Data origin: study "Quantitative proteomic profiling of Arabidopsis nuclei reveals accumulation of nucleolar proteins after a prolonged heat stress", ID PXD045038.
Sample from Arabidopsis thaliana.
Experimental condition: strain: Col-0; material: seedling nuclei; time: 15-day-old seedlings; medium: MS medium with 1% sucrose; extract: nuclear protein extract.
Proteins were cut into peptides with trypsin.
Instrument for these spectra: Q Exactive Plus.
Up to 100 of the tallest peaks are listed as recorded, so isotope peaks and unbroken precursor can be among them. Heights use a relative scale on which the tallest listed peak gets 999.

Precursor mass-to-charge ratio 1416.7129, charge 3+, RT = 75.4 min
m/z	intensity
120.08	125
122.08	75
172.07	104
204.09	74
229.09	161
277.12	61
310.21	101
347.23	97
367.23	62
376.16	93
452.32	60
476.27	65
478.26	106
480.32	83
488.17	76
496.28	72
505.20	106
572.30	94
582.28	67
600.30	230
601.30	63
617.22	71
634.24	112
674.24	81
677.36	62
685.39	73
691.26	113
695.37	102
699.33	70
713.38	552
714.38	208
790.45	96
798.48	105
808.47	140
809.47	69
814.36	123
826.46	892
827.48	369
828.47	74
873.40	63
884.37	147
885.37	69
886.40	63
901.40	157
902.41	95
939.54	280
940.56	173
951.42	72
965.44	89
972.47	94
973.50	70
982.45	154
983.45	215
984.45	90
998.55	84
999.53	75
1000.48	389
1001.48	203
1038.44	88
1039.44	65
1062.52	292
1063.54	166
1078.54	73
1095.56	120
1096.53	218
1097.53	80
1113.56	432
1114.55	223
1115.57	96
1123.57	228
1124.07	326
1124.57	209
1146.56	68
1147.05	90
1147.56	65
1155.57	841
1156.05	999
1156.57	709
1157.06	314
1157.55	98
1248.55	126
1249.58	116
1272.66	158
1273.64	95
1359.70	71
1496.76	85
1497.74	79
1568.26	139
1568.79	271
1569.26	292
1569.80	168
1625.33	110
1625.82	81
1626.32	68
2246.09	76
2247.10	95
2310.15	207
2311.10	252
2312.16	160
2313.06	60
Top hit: NGGFEEGPLVLPGSTTGVLIPPFIEDDHSPLPGWM(ox)VESLK [high, 90%]
Mods: oxidation on M35
Elemental formula: C194H295N45O60S
Mass error: +0.8 ppm
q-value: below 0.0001
Order not shown by the fragments: N1-G2, P8-L9, P12-I20, P21-D27, P30-L31, P32-V36, S38-K40
Fragment matches: 120.08 is imm(F), 172.07 is b2, 229.09 is b3, 310.21 is PLV internal, 347.23 is y3, 367.23 is GPLV internal, 376.16 is b4, 476.27 is y4, 488.17 is b5-17, 505.20 is b5, 617.22 is b6-17, 634.24 is b6, 674.24 is b7-17, 691.26 is b7, 699.33 is PPFIED internal, 884.37 is b9-17, 901.40 is b9, 972.47 is a10, 982.45 is b10-18, 983.45 is b10-17, 984.45 is b10-17 iso1, 1000.48 is b10, 1062.52 is y9, 1095.56 is b11-18, 1096.53 is b11-17, 1097.53 is b11-17 iso1, 1113.56 is b11, 1146.56 is y20-18^2+, 1155.57 is y20^2+, 1272.66 is y11, 1359.70 is y12, 1496.76 is y13, 1568.26 is y29^2+, 2310.15 is y20